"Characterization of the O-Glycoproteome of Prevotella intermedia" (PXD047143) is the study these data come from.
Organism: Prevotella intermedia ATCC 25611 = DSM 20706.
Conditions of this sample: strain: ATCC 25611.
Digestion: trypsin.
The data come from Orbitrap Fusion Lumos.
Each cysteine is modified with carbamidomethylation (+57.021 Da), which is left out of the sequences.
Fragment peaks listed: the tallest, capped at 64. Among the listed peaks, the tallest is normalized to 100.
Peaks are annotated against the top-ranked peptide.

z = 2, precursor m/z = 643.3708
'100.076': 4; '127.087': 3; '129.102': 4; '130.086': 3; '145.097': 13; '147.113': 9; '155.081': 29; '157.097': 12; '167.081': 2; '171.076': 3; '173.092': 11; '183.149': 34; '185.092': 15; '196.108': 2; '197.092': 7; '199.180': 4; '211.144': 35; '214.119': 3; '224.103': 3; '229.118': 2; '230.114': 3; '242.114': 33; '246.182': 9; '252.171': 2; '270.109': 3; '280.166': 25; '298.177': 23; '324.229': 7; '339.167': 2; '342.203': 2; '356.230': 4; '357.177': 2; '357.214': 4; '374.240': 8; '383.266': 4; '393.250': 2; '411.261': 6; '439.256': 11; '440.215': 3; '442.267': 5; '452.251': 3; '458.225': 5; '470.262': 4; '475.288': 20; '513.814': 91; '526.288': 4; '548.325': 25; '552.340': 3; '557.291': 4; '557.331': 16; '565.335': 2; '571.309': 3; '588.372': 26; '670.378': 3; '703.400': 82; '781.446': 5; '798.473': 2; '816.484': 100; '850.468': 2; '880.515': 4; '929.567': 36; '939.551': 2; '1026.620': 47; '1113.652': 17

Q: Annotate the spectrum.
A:
y1 147.113
y2 246.182
y3 374.240
y4 475.288
y5 588.372
y6 703.400
y7 816.484
y8 929.567
y9 1026.620
y9^2+ 513.814
y10 1113.652
y10^2+ 557.331
b2 173.092
b4 357.177
b5 470.262
y1-H2O 129.102
y1-NH3 130.086
y3-H2O 356.230
y3-NH3 357.214
y7-H2O 798.473
y10-H2O^2+ 548.325
b2-H2O 155.081
b3-H2O 242.114
b4-H2O 339.167
b5-H2O 452.251
b6-H2O 565.335
a2 145.097
a5 442.267
internal SP-CO 157.097
internal SP-H2O 167.081
internal PL-CO 183.149
internal SP 185.092
internal PL 211.144
internal ID 229.118
internal TQ 230.114
internal SPL-H2O 280.166
internal SPL 298.177
internal PLI 324.229
internal LID 342.203
internal SPLI 411.261
internal PLID 439.256
internal DLTQ 458.225
internal PLIDL 552.340

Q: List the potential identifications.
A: ATSPLIDLTQVK
Match probability: 0.99
Other contenders: none in contention